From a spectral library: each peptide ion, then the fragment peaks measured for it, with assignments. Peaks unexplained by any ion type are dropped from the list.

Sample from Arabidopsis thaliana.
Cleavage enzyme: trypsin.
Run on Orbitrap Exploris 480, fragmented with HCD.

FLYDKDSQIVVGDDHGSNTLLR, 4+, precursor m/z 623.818
120.08: 100 [F immonium];
136.08: 52 [Y immonium];
175.12: 22 [y1];
233.17: 64 [a2];
261.16: 17 [b2];
449.25: 25 [y8^2];
506.77: 14 [y9^2];
592.79: 29 [y11^2];
593.29: 31 [y11^2 M+1];
642.33: 39 [y12^2];
645.84: 19 [b11-H2O^2];
646.33: 75 [b11-NH3^2];
652.01: 20 [y18^3];
691.85: 22 [y13^2];
742.43: 22 [y7-H2O];
744.71: 14 [y20^3];
760.43: 31 [y7];
997.47: 18 [b8];
1291.64: 25 [b11-NH3]
Confidence: very high